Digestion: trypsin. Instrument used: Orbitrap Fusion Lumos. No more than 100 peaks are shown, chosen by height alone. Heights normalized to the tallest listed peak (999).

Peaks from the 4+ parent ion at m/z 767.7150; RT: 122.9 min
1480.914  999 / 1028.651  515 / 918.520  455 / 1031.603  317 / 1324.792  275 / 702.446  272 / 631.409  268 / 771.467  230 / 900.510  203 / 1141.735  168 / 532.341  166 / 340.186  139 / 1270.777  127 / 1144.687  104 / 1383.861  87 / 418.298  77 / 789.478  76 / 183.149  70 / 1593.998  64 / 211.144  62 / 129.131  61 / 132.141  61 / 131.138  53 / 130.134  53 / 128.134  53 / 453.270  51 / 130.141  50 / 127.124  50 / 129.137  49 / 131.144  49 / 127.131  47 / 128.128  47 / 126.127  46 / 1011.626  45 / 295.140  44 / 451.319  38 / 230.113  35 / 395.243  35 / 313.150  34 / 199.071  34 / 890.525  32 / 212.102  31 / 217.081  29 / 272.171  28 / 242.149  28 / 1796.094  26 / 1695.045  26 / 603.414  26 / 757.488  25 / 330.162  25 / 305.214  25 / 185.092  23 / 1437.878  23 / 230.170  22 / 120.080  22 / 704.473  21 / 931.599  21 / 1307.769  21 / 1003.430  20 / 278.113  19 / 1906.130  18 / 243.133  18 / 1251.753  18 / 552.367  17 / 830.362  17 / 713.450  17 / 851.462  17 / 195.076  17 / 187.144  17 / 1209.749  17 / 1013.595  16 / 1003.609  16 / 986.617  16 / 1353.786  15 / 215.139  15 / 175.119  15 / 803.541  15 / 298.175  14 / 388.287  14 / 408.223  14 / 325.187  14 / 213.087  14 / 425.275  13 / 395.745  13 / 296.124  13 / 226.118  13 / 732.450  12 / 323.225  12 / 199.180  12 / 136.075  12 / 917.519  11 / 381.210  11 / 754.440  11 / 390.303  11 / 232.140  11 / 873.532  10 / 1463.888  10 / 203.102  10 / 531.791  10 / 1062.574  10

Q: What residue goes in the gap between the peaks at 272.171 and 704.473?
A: Spacing 432.302 -> lysine (K) with a TMTpro tag, residue mass 432.302.

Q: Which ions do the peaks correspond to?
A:
reporter ion 126.127
reporter ion 127.124
reporter ion 127.131
reporter ion 128.128
reporter ion 128.134
reporter ion 129.131
reporter ion 129.137
reporter ion 130.134
reporter ion 130.141
reporter ion 131.138
reporter ion 131.144
reporter ion 132.141
y1 175.119
internal-IP-28 183.149
internal-TT-18 185.092
internal-TI-28 187.144
internal-SE-18 199.071
internal-TT 203.102
internal-IP 211.144
internal-QT-18 212.102
internal-TI 215.139
internal-SE 217.081
internal-PQ 226.118
internal-QT 230.113
internal-IQ 242.149
internal-EL 243.133
y2 272.171
cleaved tag 305.214
internal-PQV 325.187
internal-PLE 340.186
a1 390.303
b1 418.298
internal-TIPL 425.275
internal-IPLE 453.270
b2 532.341
a3 603.414
b3 631.409
b4 702.446
y3 704.473
y10-17^2+ 732.450
internal-PQVK(tmtpro) 757.488
b5-18 771.467
b5 789.478
y4 803.541
a6 890.525
b6-18 900.510
b6 918.520
y5 931.599
a7 1003.609
y6-17 1011.626
b7-18 1013.595
y6 1028.651
b7 1031.603
y7 1141.735
b8 1144.687
y8 1270.777
y9 1383.861
y10-17 1463.888
y10 1480.914
y11 1593.998
y12 1695.045
y13 1796.094
y14-18 1906.130

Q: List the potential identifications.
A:
1. (tmtpro)-LNVASELIQTTIPLELPQVK(tmtpro)PR 99%

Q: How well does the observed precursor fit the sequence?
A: The calculated m/z is 767.7148, so the error is +0.2 ppm.

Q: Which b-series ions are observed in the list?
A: b1, b2, b3, b4, b5, b6, b7 and b8.

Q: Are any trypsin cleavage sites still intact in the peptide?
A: No, none.